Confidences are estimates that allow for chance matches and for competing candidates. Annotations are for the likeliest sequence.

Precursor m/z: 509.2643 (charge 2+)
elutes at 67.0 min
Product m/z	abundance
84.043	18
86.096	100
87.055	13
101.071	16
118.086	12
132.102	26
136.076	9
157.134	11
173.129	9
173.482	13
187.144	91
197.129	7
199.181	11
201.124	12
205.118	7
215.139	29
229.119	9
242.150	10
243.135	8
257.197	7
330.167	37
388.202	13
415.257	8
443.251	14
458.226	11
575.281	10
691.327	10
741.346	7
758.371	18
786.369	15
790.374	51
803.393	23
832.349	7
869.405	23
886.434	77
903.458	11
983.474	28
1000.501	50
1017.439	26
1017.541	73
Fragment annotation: 86.096 [L/I immonium]; 187.144 [a(2)]; 886.434 [b(8)]; 330.167 [b(3)]; 215.139 [b(2)]; 132.102 [y(1)]; 803.393 [y(7)]; 869.405 [b(8)-NH3]; 758.371 [b(7)]; 101.071 [Q immonium]; 786.369 [y(7)-NH3]; 443.251 [b(4)]; 87.055 [N immonium]; 201.124 [int(LS)]; 242.150 [y(2)-H2O]; 575.281 [y(5)]; 173.129 [int(LS-CO)]; 229.119 [int(LD)]; 243.135 [y(2)-NH3]; 415.257 [a(4)]; 741.346 [b(7)-NH3]; 197.129 [b(2)-H2O]
Best match: TLDLSNNQL, firm
Share of listed intensity explained: 60%; From protein: Leucine-rich repeat-containing protein 47 (LRRC47, Q8N1G4); Protein positions: 206-214; Taxon: Homo sapiens; Observed mass: 1016.514 Da; Order taken from the database: T1-L2, S5-N7

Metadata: The biological material was derived from Homo sapiens. Experimental condition: run type: fraction series; strain: SK-N-MC expressing HLA-A*02:01; material: cells; health: Ewing sarcoma; treatment: untreated; extract: HLA class I peptides (bb7.2 immunoprecipitation); fraction: 8. The analysis was done without digesting the sample with a protease. The peptides were measured on Orbitrap Fusion.